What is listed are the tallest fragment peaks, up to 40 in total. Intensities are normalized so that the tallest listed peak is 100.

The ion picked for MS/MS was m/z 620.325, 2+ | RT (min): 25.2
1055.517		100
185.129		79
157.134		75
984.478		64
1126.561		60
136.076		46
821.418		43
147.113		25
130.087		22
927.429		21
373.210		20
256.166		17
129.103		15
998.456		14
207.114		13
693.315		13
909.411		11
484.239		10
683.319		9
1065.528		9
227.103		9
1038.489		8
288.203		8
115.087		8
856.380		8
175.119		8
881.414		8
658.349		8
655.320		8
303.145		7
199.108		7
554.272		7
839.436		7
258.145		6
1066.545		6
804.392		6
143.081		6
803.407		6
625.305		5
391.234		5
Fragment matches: internal-AA-CO 115.087 | y_1-H2O+ 129.103 | y_1-NH3+ 130.087 | immonium Y 136.076 | internal-AA 143.081 | y_1+ 147.113 | a_2+ 157.134 | b_2+ 185.129 | internal-EP-CO 199.108 | internal-EP 227.103 | b_3+ 256.166 | y_2-H2O+ 258.145 | y_3+ 373.210 | y_4-H2O+ 484.239 | internal-AYYR 554.272 | y_5+ 658.349 | y_6-H2O+ 803.407 | y_6-NH3+ 804.392 | y_6+ 821.418 | y_7+ 984.478 | y_8-NH3+ 1038.489 | y_8+ 1055.517 | y_9+ 1126.561
Peptide: LAAYYREPEK
Chance of being right: 99%
Matched intensity: 80%; Measured neutral mass: 1238.635 Da; Order not fixed by the main ion series: R6-E7, P8-E9

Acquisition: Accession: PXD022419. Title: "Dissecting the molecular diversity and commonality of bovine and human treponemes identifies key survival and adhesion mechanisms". Sample details: material: cell pellet. Protein cleavage by trypsin. Spectrometer: Q Exactive.